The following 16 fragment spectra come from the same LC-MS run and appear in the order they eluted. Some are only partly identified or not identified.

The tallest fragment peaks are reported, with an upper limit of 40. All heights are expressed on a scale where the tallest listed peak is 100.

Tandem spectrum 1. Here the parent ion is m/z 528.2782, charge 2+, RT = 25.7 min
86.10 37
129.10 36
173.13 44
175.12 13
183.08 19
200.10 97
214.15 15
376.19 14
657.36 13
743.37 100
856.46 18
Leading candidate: AQLPDVQER [90%]
Monoisotopic mass: 1054.5407 Da
Mass error: +1.1 ppm
Backbone bonds with an ion: 3 of 8
Order not fixed by the main ion series: A1-Q2, P4-E8
Fragment matches:
86.10 37 imm L/I
129.10 36 ?
173.13 44 ?
175.12 13 y1
183.08 19 b2-NH3
200.10 97 b2
214.15 15 ?
376.19 14 ?
657.36 13 ?
743.37 100 y6
856.46 18 y7

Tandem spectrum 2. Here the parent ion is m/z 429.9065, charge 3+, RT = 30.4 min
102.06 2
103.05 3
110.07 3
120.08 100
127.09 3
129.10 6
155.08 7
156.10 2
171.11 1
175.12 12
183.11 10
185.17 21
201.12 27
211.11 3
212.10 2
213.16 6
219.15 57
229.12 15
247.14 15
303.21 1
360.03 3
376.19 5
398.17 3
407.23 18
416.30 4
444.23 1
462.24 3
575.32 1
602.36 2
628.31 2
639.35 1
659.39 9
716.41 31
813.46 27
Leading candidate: FVEVPGGGEIKR [99%]
Monoisotopic mass: 1286.6983 Da
Mass error: -0.5 ppm
Backbone bonds with an ion: 9 of 11
Order not fixed by the main ion series: F1-V2, G8-E9
Fragment matches:
102.06 2 imm E
103.05 3 ?
110.07 3 ?
120.08 100 imm F
127.09 3 int(PG-CO)
129.10 6 ?
155.08 7 int(PG)
156.10 2 ?
171.11 1 ?
175.12 12 y1
183.11 10 ?
185.17 21 ?
201.12 27 int(VE-CO)
211.11 3 int(VE-H2O)
212.10 2 int(PGG)
213.16 6 ?
219.15 57 a2
229.12 15 int(VE)
247.14 15 b2
303.21 1 y2
360.03 3 ?
376.19 5 b3
398.17 3 int(PGGGE)
407.23 18 y8 2+
416.30 4 y3
444.23 1 ?
462.24 3 ?
575.32 1 ?
602.36 2 y5
628.31 2 ?
639.35 1 ?
659.39 9 y6
716.41 31 y7
813.46 27 y8

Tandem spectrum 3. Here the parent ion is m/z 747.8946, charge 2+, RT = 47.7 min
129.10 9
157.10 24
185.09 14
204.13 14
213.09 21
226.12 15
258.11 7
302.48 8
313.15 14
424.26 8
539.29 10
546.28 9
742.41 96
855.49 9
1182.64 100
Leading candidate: SPQPTEIPVGGIDGK [90%]
Monoisotopic mass: 1493.7726 Da
Mass error: +1.4 ppm
Backbone bonds with an ion: 6 of 14
Order not fixed by the main ion series: S1-P2, P4-E6, P8-V9, G10-D13, G14-K15
Fragment matches:
129.10 9 y1-H2O
157.10 24 a2
185.09 14 b2
204.13 14 y2
213.09 21 ?
226.12 15 int(PQ)
258.11 7 ?
302.48 8 ?
313.15 14 b3
424.26 8 ?
539.29 10 ?
546.28 9 y6
742.41 96 y8
855.49 9 y9
1182.64 100 y12

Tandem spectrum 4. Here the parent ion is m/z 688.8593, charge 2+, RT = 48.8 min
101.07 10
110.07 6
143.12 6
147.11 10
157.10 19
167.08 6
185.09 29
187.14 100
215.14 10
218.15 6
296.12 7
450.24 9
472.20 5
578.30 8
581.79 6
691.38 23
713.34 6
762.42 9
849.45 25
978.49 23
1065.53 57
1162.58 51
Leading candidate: TIPSESALQTMAK [99%]
Monoisotopic mass: 1375.7017 Da
Mass error: +1.7 ppm
Backbone bonds with an ion: 10 of 12
Order not fixed by the main ion series: T1-I2, T10-M11
Fragment matches:
101.07 10 imm Q
110.07 6 ?
143.12 6 ?
147.11 10 y1
157.10 19 int(PS-CO)
167.08 6 int(PS-H2O)
185.09 29 int(PS)
187.14 100 a2
215.14 10 b2
218.15 6 y2
296.12 7 ?
450.24 9 y4
472.20 5 int(PSESA)
578.30 8 y5
581.79 6 y11 2+
691.38 23 y6
713.34 6 ?
762.42 9 y7
849.45 25 y8
978.49 23 y9
1065.53 57 y10
1162.58 51 y11

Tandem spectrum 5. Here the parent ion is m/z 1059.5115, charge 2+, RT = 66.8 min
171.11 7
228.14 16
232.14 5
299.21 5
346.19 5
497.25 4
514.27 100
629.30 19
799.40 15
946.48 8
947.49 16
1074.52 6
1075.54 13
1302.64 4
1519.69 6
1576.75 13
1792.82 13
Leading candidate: AVGVDTGGC(+57.02)NIQFAVDPANGR [90%]
Monoisotopic mass: 2116.9960 Da
Mass error: +5.9 ppm
Backbone bonds with an ion: 9 of 20
Order not fixed by the main ion series: A1-V2, V4-I11, A14-V15, P17-A18, G20-R21
Fragment matches:
171.11 7 b2
228.14 16 b3
232.14 5 y2
299.21 5 ?
346.19 5 y3
497.25 4 y5-NH3
514.27 100 y5
629.30 19 y6
799.40 15 y8
946.48 8 y9
947.49 16 ?
1074.52 6 y10
1075.54 13 ?
1302.64 4 ?
1519.69 6 ?
1576.75 13 ?
1792.82 13 ?

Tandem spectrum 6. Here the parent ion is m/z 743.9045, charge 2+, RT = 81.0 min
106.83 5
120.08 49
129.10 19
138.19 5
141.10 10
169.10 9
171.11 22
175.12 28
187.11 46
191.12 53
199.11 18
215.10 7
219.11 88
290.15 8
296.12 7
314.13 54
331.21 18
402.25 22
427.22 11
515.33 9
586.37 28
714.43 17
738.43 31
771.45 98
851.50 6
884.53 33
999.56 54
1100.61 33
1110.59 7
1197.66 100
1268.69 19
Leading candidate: AFAPTDLGQAIAGVR [99%]
Monoisotopic mass: 1485.7940 Da
Mass error: +0.3 ppm
Backbone bonds with an ion: 12 of 14
Order not fixed by the main ion series: A1-F2, G13-V14
Fragment matches:
106.83 5 ?
120.08 49 imm F
129.10 19 ?
138.19 5 ?
141.10 10 int(AP-CO)
169.10 9 int(AP)
171.11 22 int(LG)
175.12 28 y1
187.11 46 ?
191.12 53 a2
199.11 18 int(PT)
215.10 7 ?
219.11 88 b2
290.15 8 b3
296.12 7 int(PTD-H2O)
314.13 54 int(PTD)
331.21 18 y3
402.25 22 y4
427.22 11 int(PTDL)
515.33 9 y5
586.37 28 y6
714.43 17 y7
738.43 31 ?
771.45 98 y8
851.50 6 ?
884.53 33 y9
999.56 54 y10
1100.61 33 y11
1110.59 7 ?
1197.66 100 y12
1268.69 19 y13

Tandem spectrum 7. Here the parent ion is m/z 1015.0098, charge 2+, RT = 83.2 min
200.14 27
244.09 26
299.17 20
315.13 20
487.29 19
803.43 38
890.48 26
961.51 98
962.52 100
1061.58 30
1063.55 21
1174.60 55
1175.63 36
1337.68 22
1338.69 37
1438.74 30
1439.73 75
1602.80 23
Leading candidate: LANEYTYNVASPFLAAER [90%]
Monoisotopic mass: 2027.9953 Da
Mass error: +4.8 ppm
Backbone bonds with an ion: 6 of 17
Order not fixed by the main ion series: L1-N3, E4-Y5, Y7-V9, P12-R18
Fragment matches:
200.14 27 ?
244.09 26 int(NE)
299.17 20 b3
315.13 20 int(ANE)
487.29 19 ?
803.43 38 y7
890.48 26 y8
961.51 98 y9
962.52 100 y9 isotope
1061.58 30 ?
1063.55 21 ?
1174.60 55 ?
1175.63 36 ?
1337.68 22 y12
1338.69 37 ?
1438.74 30 y13
1439.73 75 ?
1602.80 23 ?

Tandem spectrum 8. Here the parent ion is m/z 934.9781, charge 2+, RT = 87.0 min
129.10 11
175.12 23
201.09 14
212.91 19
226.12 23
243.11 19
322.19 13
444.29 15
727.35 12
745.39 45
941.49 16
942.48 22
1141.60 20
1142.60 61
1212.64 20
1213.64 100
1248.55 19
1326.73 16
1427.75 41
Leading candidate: AENQTLATVTLQNYFR [90%]
Monoisotopic mass: 1867.9428 Da
Mass error: -0.6 ppm
Backbone bonds with an ion: 7 of 15
Order not fixed by the main ion series: A1-E2, N3-L6, T8-V9, T10-L11, Q12-Y14
Fragment matches:
129.10 11 ?
175.12 23 y1
201.09 14 b2
212.91 19 ?
226.12 23 ?
243.11 19 ?
322.19 13 y2
444.29 15 ?
727.35 12 y5
745.39 45 ?
941.49 16 y7
942.48 22 ?
1141.60 20 y9
1142.60 61 b11
1212.64 20 y10
1213.64 100 ?
1248.55 19 ?
1326.73 16 ?
1427.75 41 ?

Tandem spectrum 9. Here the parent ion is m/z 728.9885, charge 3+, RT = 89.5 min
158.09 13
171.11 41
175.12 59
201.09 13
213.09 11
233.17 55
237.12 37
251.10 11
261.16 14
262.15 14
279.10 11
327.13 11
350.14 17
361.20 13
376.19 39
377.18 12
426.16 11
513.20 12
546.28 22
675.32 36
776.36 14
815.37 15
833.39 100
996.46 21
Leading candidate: LFDYYADAETYGTENAWR [99%]
Monoisotopic mass: 2183.9436 Da
Mass error: +0.0 ppm
Backbone bonds with an ion: 9 of 17
Order not fixed by the main ion series: L1-F2, Y4-T10, N15-A16
Fragment matches:
158.09 13 y1-NH3
171.11 41 ?
175.12 59 y1
201.09 13 int(AE)
213.09 11 ?
233.17 55 a2
237.12 37 ?
251.10 11 int(DY-CO)
261.16 14 b2
262.15 14 ?
279.10 11 int(DY)
327.13 11 int(YY)
350.14 17 int(YAD)
361.20 13 y2
376.19 39 b3
377.18 12 ?
426.16 11 int(FDY)
513.20 12 int(DYYA)
546.28 22 y4
675.32 36 y5
776.36 14 y6
815.37 15 y7-H2O
833.39 100 y7
996.46 21 y8

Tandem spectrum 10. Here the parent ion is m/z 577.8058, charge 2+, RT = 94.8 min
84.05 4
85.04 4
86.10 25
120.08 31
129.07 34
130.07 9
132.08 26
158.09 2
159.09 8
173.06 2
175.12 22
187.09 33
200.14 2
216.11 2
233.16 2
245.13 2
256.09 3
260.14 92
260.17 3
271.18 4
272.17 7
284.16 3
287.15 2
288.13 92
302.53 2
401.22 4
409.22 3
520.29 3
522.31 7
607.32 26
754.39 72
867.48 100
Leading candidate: TWLFSTMLR [99%]
Monoisotopic mass: 1153.5954 Da
Mass error: +1.4 ppm
Backbone bonds with an ion: 5 of 8
Order not fixed by the main ion series: T1-W2, T6-L8
Fragment matches:
84.05 4 ?
85.04 4 ?
86.10 25 imm L/I
120.08 31 imm F
129.07 34 ?
130.07 9 ?
132.08 26 ?
158.09 2 y1-NH3
159.09 8 imm W
173.06 2 ?
175.12 22 y1
187.09 33 ?
200.14 2 ?
216.11 2 ?
233.16 2 ?
245.13 2 ?
256.09 3 ?
260.14 92 a2
260.17 3 ?
271.18 4 y2-NH3
272.17 7 ?
284.16 3 ?
287.15 2 ?
288.13 92 b2
302.53 2 ?
401.22 4 b3
409.22 3 ?
520.29 3 y4
522.31 7 ?
607.32 26 y5
754.39 72 y6
867.48 100 y7

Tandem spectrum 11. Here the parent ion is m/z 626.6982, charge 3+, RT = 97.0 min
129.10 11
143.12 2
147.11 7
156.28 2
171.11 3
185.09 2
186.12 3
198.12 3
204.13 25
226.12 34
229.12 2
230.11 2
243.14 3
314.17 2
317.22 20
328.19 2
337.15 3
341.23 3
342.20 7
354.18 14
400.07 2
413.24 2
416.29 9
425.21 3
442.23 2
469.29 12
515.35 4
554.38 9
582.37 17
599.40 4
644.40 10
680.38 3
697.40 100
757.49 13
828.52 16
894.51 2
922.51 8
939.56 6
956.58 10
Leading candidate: RALAGLDPQQALEVVLGK [99%]
Monoisotopic mass: 1877.0734 Da
Mass error: -0.4 ppm
Backbone bonds with an ion: 13 of 17
Order not fixed by the main ion series: R1-L3, A4-G5, P8-Q9
Fragment matches:
129.10 11 y1-H2O
143.12 2 int(GL-CO)
147.11 7 y1
156.28 2 ?
171.11 3 int(GL)
185.09 2 ?
186.12 3 y2-H2O
198.12 3 b4-NH3 2+
204.13 25 y2
226.12 34 int(PQ)
229.12 2 int(LD)
230.11 2 ?
243.14 3 ?
314.17 2 int(ALE)
317.22 20 y3
328.19 2 int(EVV)
337.15 3 ?
341.23 3 b3
342.20 7 int(LEV)
354.18 14 int(PQQ)
400.07 2 ?
413.24 2 int(ALEV)
416.29 9 y4
425.21 3 ?
442.23 2 ?
469.29 12 b5
515.35 4 y5
554.38 9 a6
582.37 17 b6
599.40 4 ?
644.40 10 y6
680.38 3 b7-NH3
697.40 100 b7
757.49 13 y7
828.52 16 y8
894.51 2 a9
922.51 8 b9
939.56 6 y9-NH3
956.58 10 y9

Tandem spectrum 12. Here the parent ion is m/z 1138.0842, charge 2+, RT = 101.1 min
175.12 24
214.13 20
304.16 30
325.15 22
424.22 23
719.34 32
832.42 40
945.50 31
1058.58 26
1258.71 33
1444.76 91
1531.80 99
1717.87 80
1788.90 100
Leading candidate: GTGASIAWSGESILIIANTEER [99%]
Monoisotopic mass: 2274.1492 Da
Mass error: +2.0 ppm
Backbone bonds with an ion: 11 of 21
Order not fixed by the main ion series: G1-I6, G10-E11, S12-I13, A17-E20
Fragment matches:
175.12 24 y1
214.13 20 ?
304.16 30 y2
325.15 22 ?
424.22 23 ?
719.34 32 y6
832.42 40 y7
945.50 31 y8
1058.58 26 y9
1258.71 33 y11
1444.76 91 y13
1531.80 99 y14
1717.87 80 y15
1788.90 100 y16

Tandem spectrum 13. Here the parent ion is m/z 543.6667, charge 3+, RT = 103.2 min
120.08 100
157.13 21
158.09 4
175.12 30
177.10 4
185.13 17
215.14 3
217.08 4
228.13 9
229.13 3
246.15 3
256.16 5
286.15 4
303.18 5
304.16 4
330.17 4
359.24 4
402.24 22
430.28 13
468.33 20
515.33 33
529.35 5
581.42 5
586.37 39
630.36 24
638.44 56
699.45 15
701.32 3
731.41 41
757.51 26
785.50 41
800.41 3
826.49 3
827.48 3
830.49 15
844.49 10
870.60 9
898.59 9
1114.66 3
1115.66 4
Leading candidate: RLVVLGFLTDIVQR [99%]
Monoisotopic mass: 1627.9774 Da
Mass error: +0.6 ppm
Backbone bonds with an ion: 10 of 13
Order not fixed by the main ion series: R1-V4
Fragment matches:
120.08 100 imm F
157.13 21 ?
158.09 4 y1-NH3
175.12 30 y1
177.10 4 ?
185.13 17 ?
215.14 3 int(LT)
217.08 4 int(TD)
228.13 9 int(VQ)
229.13 3 ?
246.15 3 ?
256.16 5 ?
286.15 4 y2-NH3
303.18 5 y2
304.16 4 ?
330.17 4 int(LTD)
359.24 4 ?
402.24 22 y3
430.28 13 ?
468.33 20 b4
515.33 33 y4
529.35 5 ?
581.42 5 b5
586.37 39 ?
630.36 24 y5
638.44 56 b6
699.45 15 ?
701.32 3 ?
731.41 41 y6
757.51 26 a7
785.50 41 b7
800.41 3 ?
826.49 3 y7-H2O
827.48 3 ?
830.49 15 ?
844.49 10 y7
870.60 9 a8
898.59 9 b8
1114.66 3 b10
1115.66 4 b10 isotope

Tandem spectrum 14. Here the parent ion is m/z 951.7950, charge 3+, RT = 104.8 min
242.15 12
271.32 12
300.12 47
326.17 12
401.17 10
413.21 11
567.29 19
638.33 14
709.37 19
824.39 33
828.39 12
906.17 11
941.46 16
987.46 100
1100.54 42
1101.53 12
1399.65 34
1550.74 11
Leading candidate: IQC(+57.02)TPDLLPSDITGNQIYDAATGSFR [90%]
Monoisotopic mass: 2852.3651 Da
Mass error: -0.7 ppm
Backbone bonds with an ion: 10 of 25
Order not fixed by the main ion series: I1-Q2, C3-L7, P9-T13, G14-Q16, T22-R26
Fragment matches:
242.15 12 b2
271.32 12 ?
300.12 47 int(PSD)
326.17 12 int(PDL)
401.17 10 ?
413.21 11 ?
567.29 19 y5
638.33 14 y6
709.37 19 y7
824.39 33 y8
828.39 12 b7
906.17 11 ?
941.46 16 b8
987.46 100 y9
1100.54 42 y10
1101.53 12 ?
1399.65 34 y13
1550.74 11 ?

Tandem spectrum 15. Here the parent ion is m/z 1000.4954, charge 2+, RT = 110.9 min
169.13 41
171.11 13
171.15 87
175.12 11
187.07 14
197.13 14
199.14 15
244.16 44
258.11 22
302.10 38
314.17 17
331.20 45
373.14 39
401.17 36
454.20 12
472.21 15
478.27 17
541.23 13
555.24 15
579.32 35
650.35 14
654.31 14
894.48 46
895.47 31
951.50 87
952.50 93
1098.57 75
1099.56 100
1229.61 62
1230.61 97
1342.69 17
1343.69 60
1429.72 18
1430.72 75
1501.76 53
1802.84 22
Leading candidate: VVDGEASLMFGPFATFSPK [99%]
Monoisotopic mass: 1998.9761 Da
Mass error: +0.1 ppm
Backbone bonds with an ion: 13 of 18
Order not fixed by the main ion series: G4-A6, P12-F13, P18-K19
Fragment matches:
169.13 41 ?
171.11 13 ?
171.15 87 a2
175.12 11 ?
187.07 14 int(GE)
197.13 14 ?
199.14 15 b2
244.16 44 y2
258.11 22 int(GEA)
302.10 38 int(DGE)
314.17 17 b3
331.20 45 y3
373.14 39 int(DGEA)
401.17 36 int(VDGE)
454.20 12 ?
472.21 15 ?
478.27 17 y4
541.23 13 ?
555.24 15 ?
579.32 35 y5
650.35 14 y6
654.31 14 ?
894.48 46 y8
895.47 31 ?
951.50 87 y9
952.50 93 y9 isotope
1098.57 75 y10
1099.56 100 y10 isotope
1229.61 62 y11
1230.61 97 ?
1342.69 17 y12
1343.69 60 ?
1429.72 18 y13
1430.72 75 ?
1501.76 53 ?
1802.84 22 ?

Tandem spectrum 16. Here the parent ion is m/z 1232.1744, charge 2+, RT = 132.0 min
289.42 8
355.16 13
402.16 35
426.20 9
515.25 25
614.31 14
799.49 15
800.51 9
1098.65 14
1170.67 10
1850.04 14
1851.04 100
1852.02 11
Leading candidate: DASGALVPAADALAAAGIEPLTLVEK [60%] or none of these [40%]
Fragment matches:
289.42 8 ?
355.16 13 int(PAAD)
402.16 35 b5
426.20 9 int(PAADA)
515.25 25 b6
614.31 14 b7
799.49 15 y7
800.51 9 ?
1098.65 14 y10
1170.67 10 ?
1850.04 14 y19
1851.04 100 ?
1852.02 11 ?

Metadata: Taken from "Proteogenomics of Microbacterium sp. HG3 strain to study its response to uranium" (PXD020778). Origin (species): Microbacterium sp. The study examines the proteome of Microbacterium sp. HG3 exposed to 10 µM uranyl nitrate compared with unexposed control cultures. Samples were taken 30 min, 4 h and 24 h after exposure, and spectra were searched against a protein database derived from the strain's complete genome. The sample: strain: HG3. The peptides come from proteins digested with trypsin. The instrument in this experiment was Q Exactive HF.